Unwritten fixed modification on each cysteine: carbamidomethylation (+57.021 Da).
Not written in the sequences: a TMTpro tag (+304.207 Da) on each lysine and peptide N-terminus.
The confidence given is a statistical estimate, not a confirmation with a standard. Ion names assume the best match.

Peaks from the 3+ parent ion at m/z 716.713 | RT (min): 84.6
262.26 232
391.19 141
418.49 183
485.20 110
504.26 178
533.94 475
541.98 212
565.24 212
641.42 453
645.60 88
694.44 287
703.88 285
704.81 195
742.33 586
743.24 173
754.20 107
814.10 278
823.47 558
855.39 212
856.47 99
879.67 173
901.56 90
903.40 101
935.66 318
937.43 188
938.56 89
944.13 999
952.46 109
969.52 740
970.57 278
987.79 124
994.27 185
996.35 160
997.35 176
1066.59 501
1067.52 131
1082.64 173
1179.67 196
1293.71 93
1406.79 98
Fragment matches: 262.26 y2; 391.19 y3; 418.49 b1; 485.20 y8²⁺; 504.26 y4; 533.94 b6²⁺; 541.98 y9²⁺; 565.24 b2; 641.42 y5; 694.44 b3; 703.88 b9²⁺; 742.33 y6; 743.24 y6+i; 814.10 b11-H2O²⁺; 823.47 b4; 855.39 y7; 856.47 y7+i; 879.67 b12²⁺; 937.43 b5; 938.56 b5+i; 944.13 b13²⁺; 969.52 y8; 970.57 y8+i; 987.79 b14²⁺; 1066.59 b6; 1067.52 b6+i; 1082.64 y9; 1179.67 b7; 1293.71 b8; 1406.79 b9
Match: LFEENEINLTHIESR (99%)
Molecular formula: C88[13C]7H151N23[15N]2O31
Calculated monoisotopic mass: 2147.1183 Da
Source protein: Phenylalanine-4-hydroxylase (Pah, P16331)
Species: Mus musculus
Precursor neutral mass: 2147.117 Da
Order not shown by the fragments: none

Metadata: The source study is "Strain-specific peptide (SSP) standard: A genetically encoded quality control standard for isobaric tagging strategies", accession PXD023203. The sample was taken from Mus musculus. Sample details: material: liver; mixed channels: liver from 8 mouse strains (129S1/SvImJ, A/J, C57BL/6J, CAST/EiJ, NOD/ShiLtJ, NZO/HlLtJ, PWK/PhJ, WSB/EiJ). Proteolysis was carried out with trypsin. Spectra were recorded on Orbitrap Eclipse using CID fragmentation. Fragment tolerance: 0.5 m/z.